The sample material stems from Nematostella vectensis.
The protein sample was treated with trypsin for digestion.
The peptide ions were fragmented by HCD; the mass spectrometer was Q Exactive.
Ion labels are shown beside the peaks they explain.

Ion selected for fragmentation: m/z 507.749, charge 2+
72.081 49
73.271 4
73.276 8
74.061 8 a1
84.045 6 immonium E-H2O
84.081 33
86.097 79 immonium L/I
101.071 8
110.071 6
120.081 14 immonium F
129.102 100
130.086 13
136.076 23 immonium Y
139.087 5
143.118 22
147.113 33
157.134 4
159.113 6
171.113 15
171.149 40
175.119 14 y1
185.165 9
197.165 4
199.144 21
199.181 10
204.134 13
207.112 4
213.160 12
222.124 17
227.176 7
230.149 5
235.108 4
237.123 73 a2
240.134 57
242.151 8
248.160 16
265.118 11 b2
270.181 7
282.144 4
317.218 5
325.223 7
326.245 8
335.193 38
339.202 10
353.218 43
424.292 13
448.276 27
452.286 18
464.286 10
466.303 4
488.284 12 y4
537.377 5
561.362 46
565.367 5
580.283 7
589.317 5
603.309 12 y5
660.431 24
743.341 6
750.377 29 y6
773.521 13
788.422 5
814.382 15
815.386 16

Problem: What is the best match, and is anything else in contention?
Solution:
1. TYFDLAER (98%)

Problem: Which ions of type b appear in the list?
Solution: b2.

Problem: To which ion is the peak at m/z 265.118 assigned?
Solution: Peak at m/z 265.118, assigned b2: the first 2 residues (TY), charge 1+.